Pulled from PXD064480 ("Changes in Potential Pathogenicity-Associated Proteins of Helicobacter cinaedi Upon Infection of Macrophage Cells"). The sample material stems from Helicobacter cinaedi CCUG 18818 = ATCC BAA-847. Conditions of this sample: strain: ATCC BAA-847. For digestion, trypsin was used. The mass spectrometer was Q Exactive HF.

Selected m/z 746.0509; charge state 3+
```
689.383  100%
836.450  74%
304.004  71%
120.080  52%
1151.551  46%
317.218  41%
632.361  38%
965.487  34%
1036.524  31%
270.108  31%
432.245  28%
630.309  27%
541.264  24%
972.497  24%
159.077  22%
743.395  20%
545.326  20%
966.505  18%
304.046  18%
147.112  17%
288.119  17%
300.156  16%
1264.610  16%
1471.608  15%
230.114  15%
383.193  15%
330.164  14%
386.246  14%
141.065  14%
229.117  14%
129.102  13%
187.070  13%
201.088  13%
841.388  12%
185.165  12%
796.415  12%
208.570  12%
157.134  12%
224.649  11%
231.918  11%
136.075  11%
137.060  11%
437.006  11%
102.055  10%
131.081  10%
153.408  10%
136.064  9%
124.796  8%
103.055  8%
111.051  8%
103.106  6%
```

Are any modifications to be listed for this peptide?
Nope.

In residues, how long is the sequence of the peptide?
A total of 23 residues.

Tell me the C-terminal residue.
K (lysine).

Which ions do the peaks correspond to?
147.112 y1+ +K, 317.218 y3+ +GL, 432.245 y4+ +D, 545.326 y5+ +L, 632.361 y6+ +S, 689.383 y7+ +G, 836.450 y8+ +F, 965.487 y9+ +E, 1036.524 y10+ +A, 1151.551 y11+ +D, 159.077 b2+ +AS, 288.119 b3+ +E, 630.309 b7+, 743.395 b8+ +L, 972.497 b11+ +SAA, 129.102 y1-H2O+, 966.505 y20-NH3++, 141.065 b2-H2O+, 270.108 b3-H2O+, 383.193 b4-H2O+, 541.264 b6-H2O+, 131.081 a2+, 187.070 internal DA, 201.088 internal AE, 229.117 internal ID, 230.114 internal SAA, 300.156 internal AID, 330.164 internal SEL, 102.055 imm E, 120.080 imm F

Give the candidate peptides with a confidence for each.
ASELSAALSAAIDAEFGSLDGLK, probability 99%